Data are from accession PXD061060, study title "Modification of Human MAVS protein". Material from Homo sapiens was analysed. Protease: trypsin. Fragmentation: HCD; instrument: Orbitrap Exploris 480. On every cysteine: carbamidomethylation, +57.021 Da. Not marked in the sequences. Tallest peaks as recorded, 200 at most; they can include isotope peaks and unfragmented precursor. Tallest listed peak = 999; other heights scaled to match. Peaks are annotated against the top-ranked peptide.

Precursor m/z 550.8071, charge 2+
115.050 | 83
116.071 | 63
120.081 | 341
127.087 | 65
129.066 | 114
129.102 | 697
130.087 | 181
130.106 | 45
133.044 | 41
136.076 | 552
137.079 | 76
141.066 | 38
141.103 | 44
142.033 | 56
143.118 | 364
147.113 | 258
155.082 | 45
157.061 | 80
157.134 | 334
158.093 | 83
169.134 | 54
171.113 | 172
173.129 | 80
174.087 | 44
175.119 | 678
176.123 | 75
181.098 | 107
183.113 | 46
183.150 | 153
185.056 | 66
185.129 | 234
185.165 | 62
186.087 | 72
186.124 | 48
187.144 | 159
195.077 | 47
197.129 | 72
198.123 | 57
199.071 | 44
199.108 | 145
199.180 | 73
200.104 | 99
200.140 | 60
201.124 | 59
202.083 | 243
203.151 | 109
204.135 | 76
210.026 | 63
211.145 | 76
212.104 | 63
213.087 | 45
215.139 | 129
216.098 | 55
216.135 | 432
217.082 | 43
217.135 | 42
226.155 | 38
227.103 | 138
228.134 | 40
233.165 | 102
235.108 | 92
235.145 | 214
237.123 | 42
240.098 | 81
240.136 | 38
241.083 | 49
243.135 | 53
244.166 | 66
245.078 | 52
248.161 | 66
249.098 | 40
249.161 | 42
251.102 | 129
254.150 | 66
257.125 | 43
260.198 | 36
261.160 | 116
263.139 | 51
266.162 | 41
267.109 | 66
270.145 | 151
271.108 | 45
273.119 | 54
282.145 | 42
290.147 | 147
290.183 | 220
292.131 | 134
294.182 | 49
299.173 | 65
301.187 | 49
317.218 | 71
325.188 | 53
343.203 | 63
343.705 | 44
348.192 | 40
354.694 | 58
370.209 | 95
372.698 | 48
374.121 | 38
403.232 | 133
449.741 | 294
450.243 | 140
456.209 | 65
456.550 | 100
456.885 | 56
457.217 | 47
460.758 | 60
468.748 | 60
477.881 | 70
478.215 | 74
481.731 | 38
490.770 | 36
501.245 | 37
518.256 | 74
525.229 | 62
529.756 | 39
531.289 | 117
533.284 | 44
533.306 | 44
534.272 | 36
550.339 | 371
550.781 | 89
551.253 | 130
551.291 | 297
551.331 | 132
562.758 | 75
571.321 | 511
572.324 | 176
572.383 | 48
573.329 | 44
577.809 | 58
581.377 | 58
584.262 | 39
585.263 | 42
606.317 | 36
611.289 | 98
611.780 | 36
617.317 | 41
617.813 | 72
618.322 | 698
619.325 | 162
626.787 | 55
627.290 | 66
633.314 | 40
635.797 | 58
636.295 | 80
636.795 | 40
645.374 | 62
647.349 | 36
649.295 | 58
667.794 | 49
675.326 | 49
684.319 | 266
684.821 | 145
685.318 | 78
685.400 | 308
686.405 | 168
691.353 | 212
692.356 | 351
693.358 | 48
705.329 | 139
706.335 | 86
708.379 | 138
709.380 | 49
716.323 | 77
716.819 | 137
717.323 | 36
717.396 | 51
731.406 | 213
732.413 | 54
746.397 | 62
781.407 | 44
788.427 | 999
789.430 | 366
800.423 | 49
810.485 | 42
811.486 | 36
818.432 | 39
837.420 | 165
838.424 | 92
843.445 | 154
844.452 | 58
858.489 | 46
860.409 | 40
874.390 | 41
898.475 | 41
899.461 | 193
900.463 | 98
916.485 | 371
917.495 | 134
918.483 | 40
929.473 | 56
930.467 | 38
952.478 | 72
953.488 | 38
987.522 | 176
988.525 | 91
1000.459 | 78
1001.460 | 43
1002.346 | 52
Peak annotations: y7 at 788.43, y5 at 618.32, y1 at 175.12, y8 at 916.49, y7 iso1 at 789.43, a2 at 157.13, y8-H2O(2+) at 449.74, b2 at 185.13, y6 at 731.41, y8-NH3 at 899.46, y9 at 987.52, y5 iso1 at 619.33, y2 at 290.15, y8-H2O(2+) iso1 at 450.24, y8 iso1 at 917.50, y3 at 403.23, y4 at 531.29, y8-NH3 iso1 at 900.46, b4 at 370.21, y9 iso1 at 988.53, y1-NH3 at 158.09, y1 iso1 at 176.12, internal QGI at 299.17, y2-NH3 at 273.12, y6 iso1 at 732.41, internal AQG at 257.13, y8-H2O at 898.48
Candidate sequences:
1. LAQGISQLDR [confident, 99%]
PTMs: none
Chemical formula: C46H81N15O16
Calculated monoisotopic mass: 1099.5986 Da
Matched intensity: 27%
Bond coverage: 9 of 9
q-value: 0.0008
Protein's organism: Homo sapiens
Neutral mass: 1099.600 Da